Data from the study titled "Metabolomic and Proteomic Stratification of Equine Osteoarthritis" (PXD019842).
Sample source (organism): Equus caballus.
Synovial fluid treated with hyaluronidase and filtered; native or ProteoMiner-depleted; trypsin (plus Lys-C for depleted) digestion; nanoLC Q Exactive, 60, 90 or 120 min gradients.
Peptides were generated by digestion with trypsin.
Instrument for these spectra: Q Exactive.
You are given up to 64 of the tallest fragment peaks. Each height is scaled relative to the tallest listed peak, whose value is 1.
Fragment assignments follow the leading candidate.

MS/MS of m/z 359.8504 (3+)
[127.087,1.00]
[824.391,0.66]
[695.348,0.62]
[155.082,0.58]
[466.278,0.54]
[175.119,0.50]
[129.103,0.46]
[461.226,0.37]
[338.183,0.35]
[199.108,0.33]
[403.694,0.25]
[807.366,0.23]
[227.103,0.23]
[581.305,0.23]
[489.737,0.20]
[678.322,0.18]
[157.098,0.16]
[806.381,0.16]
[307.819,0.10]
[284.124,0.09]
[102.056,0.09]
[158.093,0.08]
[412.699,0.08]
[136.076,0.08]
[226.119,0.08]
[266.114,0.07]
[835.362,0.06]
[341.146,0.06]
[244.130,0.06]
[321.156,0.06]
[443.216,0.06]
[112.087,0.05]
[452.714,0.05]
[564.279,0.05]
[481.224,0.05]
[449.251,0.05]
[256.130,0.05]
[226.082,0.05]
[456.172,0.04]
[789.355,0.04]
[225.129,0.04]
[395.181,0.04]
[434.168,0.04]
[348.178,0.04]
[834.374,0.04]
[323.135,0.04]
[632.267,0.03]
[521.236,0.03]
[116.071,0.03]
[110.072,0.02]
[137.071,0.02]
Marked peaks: 175.119 y1; 338.183 y2; 466.278 y3; 581.305 y4; 695.348 y5; 348.178 y5++; 824.391 y6; 412.699 y6++; 461.226 y7++; 307.819 y7+++; 489.737 y8++; 157.098 b2; 158.093 y1-NH3; 321.156 y2-NH3; 449.251 y3-NH3; 225.129 y3-NH3++; 564.279 y4-NH3; 678.322 y5-NH3; 806.381 y6-H2O; 807.366 y6-NH3; 403.694 y6-H2O++; 452.714 y7-NH3++; 481.224 y8-NH3++; 129.103 a2; 127.087 internal GP-CO; 155.082 internal GP; 199.108 internal PE-CO; 227.103 internal PE; 244.130 internal DK; 266.114 internal GPE-H2O; 284.124 internal GPE; 323.135 internal PEN-H2O; 341.146 internal PEN; 456.172 internal PEND; 521.236 internal NDKY; 102.056 imm. E; 112.087 imm. R-NH3; 136.076 imm. Y
Rank 1: VGPENDKYR
Confidence in the match: high
Formula: C46H72N14O16; Calculated mass: 1076.5251 Da; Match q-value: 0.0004; Organism: Equus caballus; Order taken from the database: none